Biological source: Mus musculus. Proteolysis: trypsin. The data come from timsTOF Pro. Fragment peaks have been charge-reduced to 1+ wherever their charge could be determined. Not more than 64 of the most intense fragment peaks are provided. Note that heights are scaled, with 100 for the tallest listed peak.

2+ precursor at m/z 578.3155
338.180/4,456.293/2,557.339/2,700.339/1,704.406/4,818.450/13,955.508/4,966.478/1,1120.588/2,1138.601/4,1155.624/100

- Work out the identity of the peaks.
  456.293 y4 | 557.339 y5 +T | 704.406 y6 +F | 818.450 y7 +N | 955.508 y8 +H | 338.180 b2 +K[Lactyl]H | 700.339 b5 +NFT | 1155.624 prec

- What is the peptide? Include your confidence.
  K[Lactyl]HNFTPLAR
Probability correct: 90%
Runners-up: none

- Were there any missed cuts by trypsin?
  Count: 0.

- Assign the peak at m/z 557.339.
  The annotation at m/z 557.339 is y5, which stands for the last 5 residues (TPLAR), charge 1+.

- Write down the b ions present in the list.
  b2 and b5.

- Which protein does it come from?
  3-ketoacyl-CoA thiolase, mitochondrial (Acaa2, Q8BWT1), residues 270 to 278.